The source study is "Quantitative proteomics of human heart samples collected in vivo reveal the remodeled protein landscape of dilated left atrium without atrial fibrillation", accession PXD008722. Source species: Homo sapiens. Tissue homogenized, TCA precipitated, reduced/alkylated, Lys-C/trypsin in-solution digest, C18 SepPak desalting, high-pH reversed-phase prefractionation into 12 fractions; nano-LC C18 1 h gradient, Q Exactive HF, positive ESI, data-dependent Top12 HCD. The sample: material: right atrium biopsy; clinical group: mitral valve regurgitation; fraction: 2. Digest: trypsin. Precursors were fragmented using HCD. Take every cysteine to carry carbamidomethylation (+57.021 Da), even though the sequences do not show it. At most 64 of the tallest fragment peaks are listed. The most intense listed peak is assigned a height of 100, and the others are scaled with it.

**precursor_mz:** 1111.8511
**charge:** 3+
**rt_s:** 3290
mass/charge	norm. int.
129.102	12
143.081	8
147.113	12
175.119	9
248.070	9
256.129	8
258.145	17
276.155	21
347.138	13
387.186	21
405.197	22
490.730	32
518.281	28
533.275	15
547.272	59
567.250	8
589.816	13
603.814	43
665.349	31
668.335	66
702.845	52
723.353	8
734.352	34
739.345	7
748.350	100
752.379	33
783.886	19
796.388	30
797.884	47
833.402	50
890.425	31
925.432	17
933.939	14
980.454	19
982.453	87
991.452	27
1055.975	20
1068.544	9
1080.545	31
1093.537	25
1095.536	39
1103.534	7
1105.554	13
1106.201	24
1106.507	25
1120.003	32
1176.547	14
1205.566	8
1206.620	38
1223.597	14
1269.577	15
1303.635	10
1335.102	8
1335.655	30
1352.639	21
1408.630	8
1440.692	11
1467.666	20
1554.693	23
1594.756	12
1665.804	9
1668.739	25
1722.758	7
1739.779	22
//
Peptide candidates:
1) AAATDHRQELIECVANSDEQLGEMFLEEK (prob. 99%)
Mods: only the fixed ones
Theoretical neutral mass: 3332.5289 Da
Precursor error: +0.8 ppm
Intensity explained: 78%
Cleavages seen: 23 of 28
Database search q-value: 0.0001
Protein match: Elongation factor G, mitochondrial (GFM1, Q96RP9)
Residues: 244-272
Organism: Homo sapiens
Precursor neutral mass: 3332.531 Da
Ion assignments:
m/z 748.350: b13^2+
m/z 982.453: y8
m/z 668.335: b12^2+
m/z 547.272: b10^2+
m/z 833.402: b15^2+
m/z 797.884: b14^2+
m/z 603.814: b11^2+
m/z 1095.536: y9
m/z 1206.620: b11
m/z 1120.003: b20^2+
m/z 490.730: b9^2+
m/z 665.349: y5
m/z 890.425: b16^2+
m/z 796.388: y6
m/z 1335.655: b12
m/z 518.281: y4
m/z 991.452: b18^2+
m/z 1093.537: b10
m/z 1668.739: y14
m/z 1554.693: y13
m/z 405.197: y3
m/z 1739.779: y15
m/z 276.155: y2
m/z 387.186: y3-18
m/z 1352.639: y11
m/z 1055.975: b19^2+
m/z 1467.666: y12
m/z 980.454: b9
m/z 925.432: y7
m/z 258.145: y2-18
m/z 1269.577: b23^2+
m/z 933.939: b17^2+
m/z 1176.547: b21^2+
m/z 1223.597: y10
m/z 1594.756: b14
m/z 129.102: y1-18
m/z 147.113: y1
m/z 1665.804: b15
m/z 143.081: b2
m/z 567.250: b6
m/z 1335.102: b24^2+
m/z 723.353: b7
m/z 1408.630: b25^2+
m/z 1722.758: y15-17
m/z 739.345: b13-18^2+